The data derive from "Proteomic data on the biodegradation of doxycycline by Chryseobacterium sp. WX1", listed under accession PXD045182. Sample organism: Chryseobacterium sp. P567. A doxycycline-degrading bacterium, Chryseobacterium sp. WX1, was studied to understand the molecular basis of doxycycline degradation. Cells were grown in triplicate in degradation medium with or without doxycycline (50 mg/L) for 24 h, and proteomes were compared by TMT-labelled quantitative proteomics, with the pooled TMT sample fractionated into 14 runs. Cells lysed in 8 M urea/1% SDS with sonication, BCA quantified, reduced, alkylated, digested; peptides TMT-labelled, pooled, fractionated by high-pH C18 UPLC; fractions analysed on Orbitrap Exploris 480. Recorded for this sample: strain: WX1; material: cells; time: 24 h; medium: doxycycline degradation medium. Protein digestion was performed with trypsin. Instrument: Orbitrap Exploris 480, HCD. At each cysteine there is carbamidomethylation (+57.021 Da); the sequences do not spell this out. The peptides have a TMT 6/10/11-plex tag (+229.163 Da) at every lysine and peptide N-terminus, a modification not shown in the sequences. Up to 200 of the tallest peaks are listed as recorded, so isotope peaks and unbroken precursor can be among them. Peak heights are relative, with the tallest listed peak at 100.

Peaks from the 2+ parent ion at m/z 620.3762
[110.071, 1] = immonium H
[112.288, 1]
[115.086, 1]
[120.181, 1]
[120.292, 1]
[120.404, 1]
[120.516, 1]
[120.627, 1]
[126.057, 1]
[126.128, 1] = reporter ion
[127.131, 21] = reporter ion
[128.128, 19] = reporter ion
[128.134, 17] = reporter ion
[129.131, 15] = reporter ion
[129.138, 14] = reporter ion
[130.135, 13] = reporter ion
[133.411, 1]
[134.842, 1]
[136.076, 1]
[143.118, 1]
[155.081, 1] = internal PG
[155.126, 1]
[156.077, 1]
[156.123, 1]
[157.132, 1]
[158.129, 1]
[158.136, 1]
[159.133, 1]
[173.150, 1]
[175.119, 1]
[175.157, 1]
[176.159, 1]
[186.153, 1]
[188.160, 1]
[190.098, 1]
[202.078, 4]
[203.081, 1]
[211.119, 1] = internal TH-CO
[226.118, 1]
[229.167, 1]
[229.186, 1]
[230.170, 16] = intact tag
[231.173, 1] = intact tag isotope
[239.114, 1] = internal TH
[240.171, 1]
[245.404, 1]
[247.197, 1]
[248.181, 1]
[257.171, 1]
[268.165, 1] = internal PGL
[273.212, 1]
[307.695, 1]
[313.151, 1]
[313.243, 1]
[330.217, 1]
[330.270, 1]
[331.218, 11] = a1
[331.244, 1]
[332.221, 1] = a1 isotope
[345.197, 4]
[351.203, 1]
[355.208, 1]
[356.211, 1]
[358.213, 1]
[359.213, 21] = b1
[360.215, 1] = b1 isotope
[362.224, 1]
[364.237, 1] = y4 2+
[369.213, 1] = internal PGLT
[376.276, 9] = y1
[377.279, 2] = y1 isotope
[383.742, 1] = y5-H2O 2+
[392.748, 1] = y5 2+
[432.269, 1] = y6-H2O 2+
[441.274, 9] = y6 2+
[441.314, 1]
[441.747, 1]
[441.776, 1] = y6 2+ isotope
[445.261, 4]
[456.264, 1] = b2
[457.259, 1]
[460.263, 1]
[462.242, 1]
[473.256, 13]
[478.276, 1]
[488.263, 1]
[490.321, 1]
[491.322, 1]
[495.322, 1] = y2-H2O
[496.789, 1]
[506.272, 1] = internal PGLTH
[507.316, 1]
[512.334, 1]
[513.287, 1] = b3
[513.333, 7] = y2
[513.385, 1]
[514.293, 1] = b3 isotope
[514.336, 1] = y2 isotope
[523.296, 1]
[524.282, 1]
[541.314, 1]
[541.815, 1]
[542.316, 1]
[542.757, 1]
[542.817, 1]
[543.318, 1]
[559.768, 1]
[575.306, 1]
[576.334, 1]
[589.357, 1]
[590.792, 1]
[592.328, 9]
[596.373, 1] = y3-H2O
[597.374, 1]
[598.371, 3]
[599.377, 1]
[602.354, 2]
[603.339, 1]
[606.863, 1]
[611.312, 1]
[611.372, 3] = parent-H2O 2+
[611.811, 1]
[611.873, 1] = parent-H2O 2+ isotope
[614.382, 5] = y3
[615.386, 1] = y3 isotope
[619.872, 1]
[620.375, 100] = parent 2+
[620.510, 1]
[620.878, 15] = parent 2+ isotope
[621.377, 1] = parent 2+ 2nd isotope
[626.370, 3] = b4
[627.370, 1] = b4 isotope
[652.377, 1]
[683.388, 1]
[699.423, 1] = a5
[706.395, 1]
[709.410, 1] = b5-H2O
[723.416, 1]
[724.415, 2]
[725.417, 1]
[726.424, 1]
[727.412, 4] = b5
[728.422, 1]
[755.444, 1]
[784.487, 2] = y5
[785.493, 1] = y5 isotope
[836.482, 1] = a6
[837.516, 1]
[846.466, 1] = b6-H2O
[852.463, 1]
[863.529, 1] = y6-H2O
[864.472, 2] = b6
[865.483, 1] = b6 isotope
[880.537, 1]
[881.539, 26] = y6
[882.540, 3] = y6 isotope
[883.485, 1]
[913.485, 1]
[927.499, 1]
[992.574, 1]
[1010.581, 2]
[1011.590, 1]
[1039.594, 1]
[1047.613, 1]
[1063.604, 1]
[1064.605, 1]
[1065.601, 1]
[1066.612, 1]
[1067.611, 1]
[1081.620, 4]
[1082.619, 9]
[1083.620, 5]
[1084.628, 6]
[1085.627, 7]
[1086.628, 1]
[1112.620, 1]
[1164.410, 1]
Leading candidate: EPGLTHK
Confidence: 0.99
Mods: only the fixed ones | Intensity explained: 75% | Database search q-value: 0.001 | Neutral mass: 1238.738 Da | Stretches of unproven order: none